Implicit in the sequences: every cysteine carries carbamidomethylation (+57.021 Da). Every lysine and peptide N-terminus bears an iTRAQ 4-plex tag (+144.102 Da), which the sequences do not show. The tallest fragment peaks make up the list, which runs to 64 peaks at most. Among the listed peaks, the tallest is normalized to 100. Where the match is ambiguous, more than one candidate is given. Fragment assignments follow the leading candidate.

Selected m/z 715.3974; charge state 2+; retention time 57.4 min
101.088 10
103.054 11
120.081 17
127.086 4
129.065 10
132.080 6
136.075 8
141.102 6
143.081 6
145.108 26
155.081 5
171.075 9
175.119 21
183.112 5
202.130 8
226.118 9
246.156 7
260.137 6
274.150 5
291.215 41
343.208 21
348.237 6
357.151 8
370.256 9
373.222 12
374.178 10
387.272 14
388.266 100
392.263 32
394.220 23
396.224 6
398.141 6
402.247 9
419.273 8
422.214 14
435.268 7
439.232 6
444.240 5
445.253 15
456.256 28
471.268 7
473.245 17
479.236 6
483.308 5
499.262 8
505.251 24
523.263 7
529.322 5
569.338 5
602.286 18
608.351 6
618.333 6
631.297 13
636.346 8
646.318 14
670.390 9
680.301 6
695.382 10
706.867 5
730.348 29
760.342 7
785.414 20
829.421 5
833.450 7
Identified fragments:
291.215  y1+
388.266  y2+
608.351  y4+
695.382  y5+
202.130  b1+
422.214  b3+
523.263  b4+
636.346  b5+
370.256  y2-H2O+
505.251  b4-H2O+
618.333  b5-H2O+
394.220  a3+
136.075  imm. Y
145.108  whole tag
Proposed peptide: GGYTLVSGYPK - 0.99
Modified residues: only the fixed ones
Molecular formula: C61[13C]6H104N14[15N]2O18
Calculated monoisotopic mass: 1428.7857 Da
Error: -3.8 ppm
Explained intensity: 36%
Cleavages seen: 8 of 10
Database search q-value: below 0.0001
Protein: Hemopexin (HPX, P02790)
Residues: 333-343
Protein's organism: Homo sapiens
Precursor neutral mass: 1428.780 Da
Residues whose order the peaks leave open: G2-Y3, G8-Y9

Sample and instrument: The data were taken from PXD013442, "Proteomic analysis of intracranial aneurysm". The biological source of the sample is Homo sapiens. Conditions of this sample: material: brain vessel tissue; groups in itraq mix: control and three intracranial aneurysm subgroups (pooled). Digest: trypsin. Mass spectrometer LTQ Orbitrap, fragmentation HCD.